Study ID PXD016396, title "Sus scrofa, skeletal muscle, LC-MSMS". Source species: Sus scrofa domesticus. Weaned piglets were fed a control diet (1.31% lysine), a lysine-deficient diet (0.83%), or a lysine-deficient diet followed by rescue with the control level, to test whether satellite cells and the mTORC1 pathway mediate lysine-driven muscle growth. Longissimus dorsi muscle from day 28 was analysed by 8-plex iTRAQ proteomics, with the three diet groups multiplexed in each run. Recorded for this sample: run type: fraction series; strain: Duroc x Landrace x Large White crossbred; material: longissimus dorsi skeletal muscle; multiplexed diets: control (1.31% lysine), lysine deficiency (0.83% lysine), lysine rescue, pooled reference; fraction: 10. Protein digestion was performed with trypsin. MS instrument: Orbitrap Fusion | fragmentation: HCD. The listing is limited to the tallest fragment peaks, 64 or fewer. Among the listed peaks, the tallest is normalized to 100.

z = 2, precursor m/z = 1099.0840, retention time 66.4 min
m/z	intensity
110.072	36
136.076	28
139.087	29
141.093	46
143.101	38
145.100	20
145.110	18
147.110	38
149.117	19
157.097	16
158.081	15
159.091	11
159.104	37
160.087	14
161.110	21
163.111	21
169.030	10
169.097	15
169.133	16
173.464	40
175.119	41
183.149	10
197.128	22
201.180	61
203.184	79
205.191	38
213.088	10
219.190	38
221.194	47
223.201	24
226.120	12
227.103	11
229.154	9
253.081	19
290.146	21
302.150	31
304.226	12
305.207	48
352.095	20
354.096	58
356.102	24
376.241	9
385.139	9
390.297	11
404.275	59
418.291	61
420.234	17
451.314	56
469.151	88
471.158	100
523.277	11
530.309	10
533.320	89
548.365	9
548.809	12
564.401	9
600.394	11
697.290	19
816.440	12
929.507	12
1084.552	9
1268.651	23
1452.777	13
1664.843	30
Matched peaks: y1 +R 175.12 | y2 +D 290.15 | y9 1084.55 | y11 +PS 1268.65 | y13 +AI 1452.78 | y15 +PD 1664.84 | b1 +[+304.2054]-L 418.29 | b2 +D 533.32 | b5 +PDA 816.44 | b6 +I 929.51 | a1 390.30
Candidates:
- [+304.2054]-LDPDAIPSPIQVIEDDR (0.50)
- [+304.2054]-IDPDAIPSPIQVIEDDR (0.50)
Neutral mass: 2196.153 Da